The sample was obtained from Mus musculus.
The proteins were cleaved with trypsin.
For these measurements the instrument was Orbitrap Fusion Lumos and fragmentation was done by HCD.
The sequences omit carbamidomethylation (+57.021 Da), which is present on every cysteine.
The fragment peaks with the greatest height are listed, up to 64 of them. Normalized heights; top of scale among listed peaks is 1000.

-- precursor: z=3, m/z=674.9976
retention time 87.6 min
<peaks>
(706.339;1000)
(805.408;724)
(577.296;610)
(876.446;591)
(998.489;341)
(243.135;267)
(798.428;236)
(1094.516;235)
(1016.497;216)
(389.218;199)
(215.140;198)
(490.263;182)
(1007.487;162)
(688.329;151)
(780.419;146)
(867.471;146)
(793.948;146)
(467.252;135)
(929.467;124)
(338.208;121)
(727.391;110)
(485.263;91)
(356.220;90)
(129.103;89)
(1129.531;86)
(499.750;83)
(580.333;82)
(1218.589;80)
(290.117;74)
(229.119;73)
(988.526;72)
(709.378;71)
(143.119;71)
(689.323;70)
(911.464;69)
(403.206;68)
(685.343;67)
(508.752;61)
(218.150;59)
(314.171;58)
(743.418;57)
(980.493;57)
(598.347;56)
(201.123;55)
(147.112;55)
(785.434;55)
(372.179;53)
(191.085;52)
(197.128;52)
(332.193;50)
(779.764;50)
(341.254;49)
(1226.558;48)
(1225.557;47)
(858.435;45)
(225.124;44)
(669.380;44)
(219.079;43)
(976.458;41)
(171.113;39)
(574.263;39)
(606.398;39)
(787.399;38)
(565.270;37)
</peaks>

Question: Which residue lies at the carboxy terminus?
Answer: Lysine, i.e. K.

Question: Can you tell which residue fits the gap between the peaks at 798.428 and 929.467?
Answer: The separation is 131.039, consistent with methionine (M) at residue mass 131.040.

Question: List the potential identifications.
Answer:
- ELLELEAMSMAVESTGNAK - firm, 99%

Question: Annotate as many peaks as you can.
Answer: 129.103 -> y1-H2O | 143.119 -> internal-AV-CO | 147.112 -> y1 | 171.113 -> internal-AV | 191.085 -> internal-MS-CO | 201.123 -> y2-NH3 | 215.140 -> a2 | 218.150 -> y2 | 219.079 -> internal-MS | 225.124 -> b2-H2O | 229.119 -> internal-VE | 243.135 -> b2 | 290.117 -> internal-AMS | 314.171 -> internal-LEA | 332.193 -> y3 | 338.208 -> b3-H2O | 356.220 -> b3 | 372.179 -> internal-ELE | 389.218 -> y4 | 403.206 -> y8++ | 467.252 -> b4-H2O | 485.263 -> b4 | 490.263 -> y5 | 577.296 -> y6 | 580.333 -> b5-H2O | 598.347 -> b5 | 688.329 -> y7-H2O | 706.339 -> y7 | 709.378 -> b6-H2O | 727.391 -> b6 | 780.419 -> b7-H2O | 787.399 -> y8-H2O | 798.428 -> b7 | 805.408 -> y8 | 858.435 -> y9-H2O | 876.446 -> y9 | 911.464 -> b8-H2O | 929.467 -> b8 | 998.489 -> b9-H2O | 1007.487 -> y10 | 1016.497 -> b9 | 1094.516 -> y11 | 1129.531 -> b10-H2O | 1218.589 -> b11 | 1225.557 -> y12 | 1226.558 -> y12 M+1